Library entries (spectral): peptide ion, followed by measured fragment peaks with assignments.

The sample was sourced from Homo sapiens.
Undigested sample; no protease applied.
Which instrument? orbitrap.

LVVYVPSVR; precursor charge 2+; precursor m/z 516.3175
- 819.473  999 [y7]
- 86.097  628 [Imm-L/I]
- 720.405  609 [y6]
- 185.165  579 [a2]
- 1031.541  554
- 458.273  479 [y4]
- 213.160  478 [b2]
- 72.082  287 [Imm-V]
- 557.342  280 [y5]
- 733.405  248
- 229.119  231
- 505.292  174
- 175.119  154 [y1]
- 263.139  146 [int(VY)]
- 804.444  140
- 201.124  131
- 441.245  118 [y4-17]
- 618.373  106
- 235.145  101 [int(VY-28)]
- 173.129  90
- 136.076  85 [Imm-Y]
- 312.228  84 [b3]
- 300.157  78
- 120.081  69
- 415.184  67
- 402.725  63
- 374.256  56
- 332.216  54
- 129.103  53
- 362.204  52
- 104.071  47
- 74.061  45
- 211.109  44
- 84.082  42
- 309.691  42
- 89.060  40
- 832.413  39
- 133.086  36
- 183.113  33
- 110.072  31
- 367.203  31
- 160.043  30
- 102.056  28
- 918.540  23 [y8]
- 397.171  21
- 184.074  19
- 187.108  17 [int(SV)]
- 416.712  16
- 215.104  16
- 118.086  15
- 122.082  15
- 229.640  15 [y4^2]
- 491.189  15
- 279.173  14 [y5^2]
- 159.113  14 [int(SV-28)]
- 145.123  14
- 467.228  13
- 132.102  13
- 143.118  13
- 528.270  13
- 199.144  13 [int(VV)]
- 475.295  12 [b4]
- 719.329  12
- 498.762  12
P(correct): 0.99